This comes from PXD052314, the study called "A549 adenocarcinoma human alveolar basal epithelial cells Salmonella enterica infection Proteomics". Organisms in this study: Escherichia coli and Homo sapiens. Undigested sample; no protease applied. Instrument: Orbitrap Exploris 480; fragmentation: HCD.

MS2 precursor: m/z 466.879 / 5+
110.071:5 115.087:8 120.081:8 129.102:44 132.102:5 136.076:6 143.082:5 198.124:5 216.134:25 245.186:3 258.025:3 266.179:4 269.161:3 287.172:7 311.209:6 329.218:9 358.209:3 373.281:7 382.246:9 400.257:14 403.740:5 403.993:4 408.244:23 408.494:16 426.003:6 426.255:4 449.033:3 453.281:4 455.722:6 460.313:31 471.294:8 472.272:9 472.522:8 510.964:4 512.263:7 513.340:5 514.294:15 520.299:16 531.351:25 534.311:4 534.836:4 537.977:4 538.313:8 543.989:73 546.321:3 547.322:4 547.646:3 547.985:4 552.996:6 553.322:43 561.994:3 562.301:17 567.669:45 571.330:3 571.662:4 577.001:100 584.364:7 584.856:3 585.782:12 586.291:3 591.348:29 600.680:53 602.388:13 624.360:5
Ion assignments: 115.087 is internal-AA-CO | 132.102 is y_1 | 136.076 is imm(Y) | 143.082 is internal-AA | 198.124 is internal-SK-H2O | 216.134 is internal-SK | 245.186 is y_2 | 266.179 is y_5++ | 269.161 is internal-ASK-H2O | 287.172 is internal-ASK | 311.209 is internal-SKL-H2O | 329.218 is internal-SKL | 358.209 is internal-AASK | 373.281 is y_3 | 400.257 is internal-ASKL | 460.313 is y_4 | 513.340 is y_5-H2O | 520.299 is b_12+++ | 531.351 is y_5 | 553.322 is b_13+++ | 562.301 is b_4 | 577.001 is b_14+++ | 600.680 is b_15+++ | 602.388 is y_6 | 624.360 is b_16+++
Leading candidate: RIYELRNKERISVAAASKLL 90%
Modifications: none | Formula: C103H180N32O29 | Theoretical neutral mass: 2329.3594 Da | Explained intensity: 50% | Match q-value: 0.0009 | Protein: Proteasome subunit beta type-5 (PSMB5, P28074) | Position in protein: 123-142 | Taxon: Homo sapiens | Precursor neutral mass: 2329.359 Da | Residues whose order the peaks leave open: R1-E4, L5-S12